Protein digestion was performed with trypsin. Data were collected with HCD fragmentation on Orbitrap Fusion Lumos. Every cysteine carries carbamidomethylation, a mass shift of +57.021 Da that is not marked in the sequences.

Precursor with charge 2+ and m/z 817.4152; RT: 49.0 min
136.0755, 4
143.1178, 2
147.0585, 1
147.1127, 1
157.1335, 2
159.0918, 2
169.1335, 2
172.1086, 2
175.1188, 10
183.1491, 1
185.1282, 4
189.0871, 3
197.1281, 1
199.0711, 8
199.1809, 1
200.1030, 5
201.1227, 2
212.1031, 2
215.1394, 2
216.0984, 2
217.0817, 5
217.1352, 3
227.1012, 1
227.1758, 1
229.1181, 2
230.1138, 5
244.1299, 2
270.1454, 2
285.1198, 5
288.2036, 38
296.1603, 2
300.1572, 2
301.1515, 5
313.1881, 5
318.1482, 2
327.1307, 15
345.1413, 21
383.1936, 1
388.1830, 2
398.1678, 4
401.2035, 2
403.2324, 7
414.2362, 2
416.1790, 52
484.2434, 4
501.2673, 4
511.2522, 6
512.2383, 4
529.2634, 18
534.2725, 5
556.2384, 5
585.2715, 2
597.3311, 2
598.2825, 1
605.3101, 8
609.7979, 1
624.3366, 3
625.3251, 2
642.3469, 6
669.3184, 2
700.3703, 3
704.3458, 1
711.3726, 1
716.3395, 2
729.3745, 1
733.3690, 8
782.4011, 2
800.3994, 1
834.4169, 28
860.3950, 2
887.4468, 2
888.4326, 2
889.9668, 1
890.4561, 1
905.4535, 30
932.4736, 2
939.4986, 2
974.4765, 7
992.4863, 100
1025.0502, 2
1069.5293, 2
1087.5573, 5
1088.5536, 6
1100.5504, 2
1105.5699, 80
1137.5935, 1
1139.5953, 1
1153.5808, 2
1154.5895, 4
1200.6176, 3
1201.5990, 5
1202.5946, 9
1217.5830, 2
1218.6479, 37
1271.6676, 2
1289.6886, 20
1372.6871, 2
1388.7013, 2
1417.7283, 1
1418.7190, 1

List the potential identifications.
{"DTQALLSATQAMDLR": 0.99}

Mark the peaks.
mz,ion
157.1335,AL-CO internal
172.1086,QA-CO internal
175.1188,y(1)
185.1282,AL internal
189.0871,a(2)
199.0711,b(2)-H2O
199.1809,LL-CO internal
200.1030,QA internal
201.1227,LS internal
212.1031,TQ-H2O internal
217.0817,b(2)
227.1758,LL internal
229.1181,DL internal
230.1138,TQ internal
288.2036,y(2)
301.1515,TQA internal
313.1881,QAL internal
327.1307,b(3)-H2O
345.1413,b(3)
388.1830,a(4)
398.1678,b(4)-H2O
403.2324,y(3)
414.2362,TQAL internal
416.1790,b(4)
501.2673,a(5)
511.2522,b(5)-H2O
512.2383,b(5)-NH3
529.2634,b(5)
534.2725,y(4)
605.3101,y(5)
624.3366,b(6)-H2O
625.3251,b(6)-NH3
642.3469,b(6)
700.3703,y(13)-H2O++
711.3726,b(7)-H2O
716.3395,y(6)-NH3
729.3745,b(7)
733.3690,y(6)
782.4011,b(8)-H2O
834.4169,y(7)
887.4468,y(8)-H2O
888.4326,y(8)-NH3
905.4535,y(8)
974.4765,y(9)-H2O
992.4863,y(9)
1087.5573,y(10)-H2O
1088.5536,y(10)-NH3
1100.5504,b(11)
1105.5699,y(10)
1218.6479,y(11)
1289.6886,y(12)